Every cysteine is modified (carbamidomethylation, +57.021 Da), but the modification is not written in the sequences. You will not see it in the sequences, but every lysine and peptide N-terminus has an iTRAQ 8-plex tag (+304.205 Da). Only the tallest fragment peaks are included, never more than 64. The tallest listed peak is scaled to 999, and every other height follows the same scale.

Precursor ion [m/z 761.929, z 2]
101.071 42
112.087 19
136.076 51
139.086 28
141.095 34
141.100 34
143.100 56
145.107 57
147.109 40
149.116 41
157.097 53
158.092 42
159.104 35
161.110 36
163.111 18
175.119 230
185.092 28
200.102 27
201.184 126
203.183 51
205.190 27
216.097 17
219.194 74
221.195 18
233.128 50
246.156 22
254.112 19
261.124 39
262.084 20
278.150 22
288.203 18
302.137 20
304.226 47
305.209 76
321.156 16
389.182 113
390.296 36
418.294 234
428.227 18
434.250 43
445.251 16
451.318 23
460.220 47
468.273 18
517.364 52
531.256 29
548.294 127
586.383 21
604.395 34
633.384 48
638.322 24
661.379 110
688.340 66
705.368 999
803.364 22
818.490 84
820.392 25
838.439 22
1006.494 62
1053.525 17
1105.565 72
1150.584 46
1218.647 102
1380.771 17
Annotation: y1 +R 175.119 | y2 +A 246.156 | y4 +QA 445.251 | y6 +PY 705.368 | y7 +D 820.392 | y9 +SV 1006.494 | y10 +V 1105.565 | b1 +L 418.294 | b2 +V 517.364 | b3 +S 604.395 | b5 +VD 818.490 | y1-17 158.092 | y4-17 428.227 | y6-17 688.340 | y7-17 803.364 | b3-18 586.383 | a1 390.296 | internal QA 200.102 | internal PY-28 233.128 | internal PY 261.124 | internal PYQ 389.182 | internal PYQA 460.220 | internal PYQAA 531.256 | imm Q 101.071 | imm R-17 112.087 | imm Y 136.076
Proposed peptide: LVSVDPYQAAR
Confidence: almost certain, 99%
PTMs: only the fixed ones | Molecular formula: C61[13C]7H111N18[15N]O20 | Species: Phaeodactylum tricornutum

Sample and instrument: The sample material stems from Phaeodactylum tricornutum. Proteins were subjected to digestion with trypsin. The data come from LTQ Orbitrap Velos.